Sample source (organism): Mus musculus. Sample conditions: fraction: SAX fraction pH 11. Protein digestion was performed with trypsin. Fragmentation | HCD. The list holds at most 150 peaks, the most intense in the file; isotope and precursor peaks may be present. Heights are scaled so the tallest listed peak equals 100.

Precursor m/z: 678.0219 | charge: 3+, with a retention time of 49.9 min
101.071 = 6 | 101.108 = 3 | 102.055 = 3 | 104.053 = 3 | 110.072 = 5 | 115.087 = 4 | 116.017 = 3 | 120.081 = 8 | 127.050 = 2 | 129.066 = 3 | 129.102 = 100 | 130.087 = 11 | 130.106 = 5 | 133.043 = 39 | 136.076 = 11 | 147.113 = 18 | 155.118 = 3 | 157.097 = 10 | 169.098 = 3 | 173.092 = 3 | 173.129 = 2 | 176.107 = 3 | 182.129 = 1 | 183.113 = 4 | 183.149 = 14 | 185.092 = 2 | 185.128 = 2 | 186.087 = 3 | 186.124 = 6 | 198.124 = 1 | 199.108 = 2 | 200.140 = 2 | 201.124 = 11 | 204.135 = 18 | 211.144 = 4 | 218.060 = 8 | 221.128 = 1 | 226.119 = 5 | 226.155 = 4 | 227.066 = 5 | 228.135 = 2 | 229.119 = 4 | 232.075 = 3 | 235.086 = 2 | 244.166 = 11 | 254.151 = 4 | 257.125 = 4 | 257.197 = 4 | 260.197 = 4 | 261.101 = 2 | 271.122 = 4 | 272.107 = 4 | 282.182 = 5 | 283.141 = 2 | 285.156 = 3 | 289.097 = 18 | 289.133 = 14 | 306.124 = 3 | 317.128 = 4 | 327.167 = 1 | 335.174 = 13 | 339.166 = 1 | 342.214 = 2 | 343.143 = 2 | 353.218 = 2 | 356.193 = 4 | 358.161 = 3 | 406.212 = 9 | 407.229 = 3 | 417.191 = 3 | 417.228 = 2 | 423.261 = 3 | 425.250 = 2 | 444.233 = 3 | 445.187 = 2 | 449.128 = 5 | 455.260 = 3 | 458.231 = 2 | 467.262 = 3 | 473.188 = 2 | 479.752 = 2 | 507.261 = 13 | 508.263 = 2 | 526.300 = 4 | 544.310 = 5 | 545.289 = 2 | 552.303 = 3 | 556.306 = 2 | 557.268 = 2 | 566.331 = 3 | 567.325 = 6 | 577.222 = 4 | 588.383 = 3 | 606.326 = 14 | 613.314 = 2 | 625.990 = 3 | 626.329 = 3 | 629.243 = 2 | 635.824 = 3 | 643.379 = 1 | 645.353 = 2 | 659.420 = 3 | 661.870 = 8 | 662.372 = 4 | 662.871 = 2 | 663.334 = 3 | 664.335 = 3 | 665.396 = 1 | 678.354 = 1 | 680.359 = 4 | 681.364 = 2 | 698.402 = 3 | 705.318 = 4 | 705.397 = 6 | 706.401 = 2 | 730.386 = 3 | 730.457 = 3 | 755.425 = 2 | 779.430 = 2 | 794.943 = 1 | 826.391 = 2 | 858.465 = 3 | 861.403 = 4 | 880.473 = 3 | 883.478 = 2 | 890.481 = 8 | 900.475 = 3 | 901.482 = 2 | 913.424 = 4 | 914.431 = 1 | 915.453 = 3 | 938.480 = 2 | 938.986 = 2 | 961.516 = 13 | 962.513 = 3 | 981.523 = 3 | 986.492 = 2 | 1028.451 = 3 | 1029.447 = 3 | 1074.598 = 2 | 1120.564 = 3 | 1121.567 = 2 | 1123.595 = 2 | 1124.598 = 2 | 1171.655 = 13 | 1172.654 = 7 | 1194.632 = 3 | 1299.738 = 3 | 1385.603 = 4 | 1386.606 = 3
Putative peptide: GVC(cam)GAC(cam)KKPIAGQVVTAMGK
Reliability: secure, 99%
Competing matches: none
Mods: carbamidomethylation on C3 and carbamidomethylation on C6; Theoretical neutral mass: 2031.0428 Da; Precursor error: +0.5 ppm; Matched intensity: 64%; Backbone bonds with an ion: 16 of 19; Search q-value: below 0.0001; Taxon: Mus musculus
Ions assigned:
101.071  immonium Q
101.108  immonium K
104.053  immonium M
129.066  internal GA
129.102  a2
130.087  y1-NH3
130.106  a2 M+1
133.043  immonium C(cam)
147.113  y1
157.097  b2
173.092  internal TA
173.129  internal VT-CO
183.113  internal VT-H2O
183.149  internal PI-CO
185.128  internal IA
186.087  internal GQ
186.124  y2-H2O
200.140  internal QV-CO
201.124  internal VT
204.135  y2
211.144  internal PI
218.060  internal C(cam)G
226.155  internal KP
228.135  internal QV
232.075  internal AC(cam)
257.125  internal AGQ
257.197  internal KK
282.182  internal PIA
285.156  internal GQV
289.097  internal C(cam)GA
289.133  a3
317.128  b3
335.174  y3
356.193  internal AGQV
406.212  y4
417.191  a5
417.228  y8 2+
445.187  b5
449.128  internal C(cam)GAC(cam)
467.262  internal PIAGQ
507.261  y5
508.263  y5 M+1
566.331  internal PIAGQV
606.326  y6
625.990  y18 3+
626.329  y18 3+ M+1
705.397  y7
706.401  y7 M+1
858.465  y17 2+
861.403  b8
890.481  y9
938.480  y18 2+
938.986  y18 2+ M+1
961.516  y10
962.513  y10 M+1
1074.598  y11
1171.655  y12
1172.654  y12 M+1
1299.738  y13